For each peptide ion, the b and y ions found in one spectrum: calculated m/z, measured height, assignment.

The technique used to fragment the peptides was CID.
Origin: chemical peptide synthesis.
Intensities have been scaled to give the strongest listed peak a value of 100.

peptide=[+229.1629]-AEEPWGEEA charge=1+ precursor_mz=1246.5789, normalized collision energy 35
430.250 <25.00> (b2)
559.292 <89.01> (b3)
591.241 <1.00> (y5)
656.345 <12.00> (b4)
688.294 <28.00> (y6)
817.336 <2.00> (y7)
842.425 <39.99> (b5)
899.446 <32.01> (b6)
946.379 <2.00> (y8)
1028.489 <95.02> (b7)
1157.531 <100.00> (b8)

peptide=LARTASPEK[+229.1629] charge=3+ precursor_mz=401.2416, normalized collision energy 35
185.128 <1.00> (b2)
300.677 <7.00> (b6^2)
301.689 <100.00> (y3^2)
341.230 <1.00> (b3)
345.205 <7.00> (y4^2)
349.203 <7.00> (b7^2)
376.276 <17.00> (y1)
380.724 <2.00> (y5^2)
413.725 <8.00> (b8^2)
505.318 <7.00> (y2)
509.298 <5.00> (y7^2)
513.314 <4.00> (b5)
544.817 <4.00> (y8^2)
600.346 <36.01> (b6)
602.371 <7.00> (y3)

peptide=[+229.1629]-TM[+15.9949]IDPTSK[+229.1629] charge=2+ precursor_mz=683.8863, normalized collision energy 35
331.218 <3.00> (b1)
376.276 <3.00> (y1)
463.308 <3.00> (y2)
478.253 <2.00> (b2)
591.337 <3.00> (b3)
661.408 <100.00> (y4)
706.364 <49.00> (b4)
776.435 <6.00> (y5)
889.519 <3.00> (y6)
904.465 <1.00> (b6)
1036.555 <2.00> (y7)

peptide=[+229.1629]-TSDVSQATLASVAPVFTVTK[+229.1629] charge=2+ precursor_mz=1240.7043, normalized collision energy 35
376.276 <7.00> (y1)
418.250 <2.00> (b2)
477.323 <14.00> (y2)
533.277 <33.01> (b3)
576.392 <8.00> (y3)
632.345 <13.00> (b4)
677.440 <10.00> (y4)
719.377 <9.00> (b5)
824.508 <12.00> (y5)
847.436 <23.00> (b6)
918.473 <28.00> (b7)
923.576 <2.00> (y6)
974.569 <2.00> (y17^2)
1019.521 <27.00> (b8)
1020.629 <100.00> (y7)
1075.599 <2.00> (y19^2)
1091.666 <74.02> (y8)
1132.605 <30.00> (b9)
1190.735 <18.99> (y9)
1203.642 <52.00> (b10)
1277.767 <45.00> (y10)
1290.674 <18.01> (b11)
1348.804 <48.00> (y11)
1389.742 <18.01> (b12)
1460.779 <64.01> (b13)
1461.888 <46.00> (y12)
1562.936 <21.00> (y13)
1633.973 <18.99> (y14)
1656.901 <6.00> (b15)
1762.031 <7.00> (y15)
1803.969 <6.00> (b16)
1849.063 <9.00> (y16)
1948.132 <15.00> (y17)

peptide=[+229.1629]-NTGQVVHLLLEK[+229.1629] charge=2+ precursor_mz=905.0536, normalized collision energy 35
344.213 <23.00> (b1)
376.276 <56.98> (y1)
445.261 <5.00> (b2)
483.272 <13.00> (b7^2)
491.318 <2.00> (y6^2)
502.282 <9.00> (b3)
505.318 <46.00> (y2)
539.814 <14.00> (b8^2)
540.853 <2.00> (y7^2)
590.387 <3.00> (y8^2)
596.356 <14.00> (b9^2)
618.402 <58.01> (y3)
630.341 <60.01> (b4)
652.898 <10.00> (b10^2)
654.416 <2.00> (y9^2)
682.927 <3.00> (y10^2)
717.419 <5.00> (b11^2)
729.409 <79.98> (b5)
731.486 <83.98> (y4)
733.451 <11.00> (y11^2)
828.478 <99.02> (b6)
844.570 <58.01> (y5)
965.537 <60.99> (b7)
981.629 <100.00> (y6)
1078.621 <46.00> (b8)
1080.698 <50.00> (y7)
1179.766 <24.00> (y8)
1191.705 <47.00> (b9)
1304.789 <31.01> (b10)
1307.825 <7.00> (y9)
1364.846 <23.00> (y10)
1433.831 <32.01> (b11)
1465.894 <16.00> (y11)

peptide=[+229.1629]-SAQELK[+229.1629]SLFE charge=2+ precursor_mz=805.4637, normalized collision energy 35
295.129 <1.00> (y2)
317.202 <5.00> (b1)
388.239 <6.00> (b2)
516.298 <9.00> (b3)
558.345 <39.99> (b6^2)
601.861 <60.01> (b7^2)
645.341 <25.00> (b4)
647.366 <1.00> (y9^2)
658.403 <91.99> (b8^2)
731.937 <100.00> (b9^2)
758.425 <12.00> (b5)
852.503 <14.00> (y5)
965.587 <21.00> (y6)
1094.630 <9.00> (y7)
1115.682 <3.00> (b6)
1202.714 <1.00> (b7)
1222.688 <7.00> (y8)
1293.725 <8.00> (y9)